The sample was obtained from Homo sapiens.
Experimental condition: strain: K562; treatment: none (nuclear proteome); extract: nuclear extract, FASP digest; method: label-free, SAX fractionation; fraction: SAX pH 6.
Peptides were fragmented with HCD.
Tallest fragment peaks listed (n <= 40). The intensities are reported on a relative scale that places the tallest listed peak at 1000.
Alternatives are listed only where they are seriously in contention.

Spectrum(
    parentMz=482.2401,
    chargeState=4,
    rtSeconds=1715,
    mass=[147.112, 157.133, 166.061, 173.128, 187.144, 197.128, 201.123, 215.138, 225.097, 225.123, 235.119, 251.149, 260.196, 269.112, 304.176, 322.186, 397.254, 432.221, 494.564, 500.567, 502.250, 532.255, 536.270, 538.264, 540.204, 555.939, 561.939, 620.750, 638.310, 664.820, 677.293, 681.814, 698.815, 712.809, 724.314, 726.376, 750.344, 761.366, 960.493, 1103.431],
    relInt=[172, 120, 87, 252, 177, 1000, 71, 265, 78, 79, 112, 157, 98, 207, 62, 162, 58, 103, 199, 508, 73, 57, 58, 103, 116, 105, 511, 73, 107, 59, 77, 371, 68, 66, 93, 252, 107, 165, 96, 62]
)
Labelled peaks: [(147.112, "y1"), (260.196, "y2"), (397.254, "y3"), (726.376, "y6"), (432.221, "y7^2"), (960.493, "y8"), (681.814, "y12^2"), (750.344, "y13^2"), (500.567, "y13^3"), (538.264, "y14^3"), (561.939, "y15^3"), (532.255, "b10^2"), (225.123, "b2-H2O"), (215.138, "a2"), (225.097, "internal HS"), (235.119, "internal PH"), (251.149, "internal LH"), (322.186, "internal ALH")]
Peptide: EIALHSGEEPHAEEHLK
Probability: 99%
Also possible: -
Chemical formula: C83H128N24O29
Calculated mass: 1924.9279 Da
Intensity explained: 50%
Cleavages seen: 10 of 16
Protein match: Protein SON (SON, P18583)
Measured neutral mass: 1924.931 Da
Stretches of unproven order: E1-I2, S6-E9, A12-E14